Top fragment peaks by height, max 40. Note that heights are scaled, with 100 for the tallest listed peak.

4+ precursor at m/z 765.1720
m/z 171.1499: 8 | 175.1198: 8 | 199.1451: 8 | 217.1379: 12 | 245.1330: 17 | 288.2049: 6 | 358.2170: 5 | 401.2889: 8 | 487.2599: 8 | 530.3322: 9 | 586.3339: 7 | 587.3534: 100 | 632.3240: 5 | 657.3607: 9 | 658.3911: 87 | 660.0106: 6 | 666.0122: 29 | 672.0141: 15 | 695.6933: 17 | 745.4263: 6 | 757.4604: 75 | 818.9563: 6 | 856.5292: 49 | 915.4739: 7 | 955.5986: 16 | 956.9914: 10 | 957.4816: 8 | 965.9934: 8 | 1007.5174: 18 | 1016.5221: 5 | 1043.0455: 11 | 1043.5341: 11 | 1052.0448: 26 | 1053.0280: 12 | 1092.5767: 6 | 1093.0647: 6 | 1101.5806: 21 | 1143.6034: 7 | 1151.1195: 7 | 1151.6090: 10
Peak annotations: 175.1198 = y1 +R | 288.2049 = y2 +L | 401.2889 = y3 +L | 530.3322 = y4 +E | 587.3534 = y5 +G | 658.3911 = y6 +A | 757.4604 = y7 +V | 856.5292 = y8 +V | 955.5986 = y9 +V | 245.1330 = b2 +ML | 358.2170 = b3 +I | 487.2599 = b4 +E | 586.3339 = b5 +V | 657.3607 = b6 +A | 1143.6034 = b10 | 915.4739 = b17++ | 965.9934 = b18++ +T | 1016.5221 = b19++ +T | 1052.0448 = b20++ +A | 1101.5806 = b21++ +V | 1151.1195 = b22++ +V | 956.9914 = b18-H2O++ | 957.4816 = b18-NH3++ | 1007.5174 = b19-H2O++ | 1043.5341 = b20-NH3++ | 1092.5767 = b21-H2O++ | 1093.0647 = b21-NH3++ | 217.1379 = a2 | 171.1499 = int(VV-CO) | 199.1451 = int(VV)
Rank 1: MLIEVAKTQEKEVGDGTTTAVVVAGELLR
Probability: 99%
Modified residues: none; Formula: C132H229N35O45S; Calculated monoisotopic mass: 3056.6428 Da; Error: +5.3 ppm; Bonds covered: 18 of 28; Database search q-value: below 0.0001; Residues the ladder does not order: M1-L2, K7-E10, K11-T17

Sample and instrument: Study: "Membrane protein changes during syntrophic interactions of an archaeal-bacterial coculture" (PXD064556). Species in the dataset: Nitratidesulfovibrio vulgaris str. Hildenborough and Methanococcus maripaludis S2. Conditions of this sample: material: whole cells; medium: CCMA medium, anaerobic, 37 °C; time: stationary phase. Proteolysis was carried out with trypsin. Instrument: Orbitrap Exploris 480, HCD.